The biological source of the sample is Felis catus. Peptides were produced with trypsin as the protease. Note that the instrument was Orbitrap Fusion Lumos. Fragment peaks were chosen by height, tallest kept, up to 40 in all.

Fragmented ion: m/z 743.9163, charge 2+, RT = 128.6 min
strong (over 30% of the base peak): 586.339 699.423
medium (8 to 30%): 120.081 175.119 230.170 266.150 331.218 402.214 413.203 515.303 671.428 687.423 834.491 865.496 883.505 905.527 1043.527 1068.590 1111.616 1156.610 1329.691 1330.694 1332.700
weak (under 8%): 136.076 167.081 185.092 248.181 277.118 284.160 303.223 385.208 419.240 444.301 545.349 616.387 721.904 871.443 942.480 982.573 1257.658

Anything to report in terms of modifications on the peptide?
Yes. To be listed: a TMT 6/10/11-plex tag on the N-terminus.

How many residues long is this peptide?
The peptide is 11 residues long.

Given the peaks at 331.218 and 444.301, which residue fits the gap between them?
The interval measures 113.083 and matches leucine or isoleucine (L/I), residue mass 113.084.

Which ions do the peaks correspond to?
mz,ion
175.119,y1 +R
419.240,y3 +PF
871.443,y7
942.480,y8 +A
1043.527,y9 +T
1156.610,y10 +I
331.218,b1 +(tmt)-T
444.301,b2 +I
545.349,b3 +T
616.387,b4 +A
687.423,b5 +A
834.491,b6 +F
905.527,b7 +A
1068.590,b8 +Y
402.214,y3-NH3
303.223,a1
120.081,imm(F)
136.076,imm(Y)
230.170,tag ion

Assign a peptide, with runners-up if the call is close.
(tmt)-TITAAFAYPFR
Confidence: confident, 99%

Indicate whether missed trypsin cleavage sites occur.
The peptide contains none.

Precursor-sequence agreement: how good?
Theory gives m/z 743.9164; the error is then -0.2 ppm.

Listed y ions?
y1, y3, y7, y8, y9 and y10.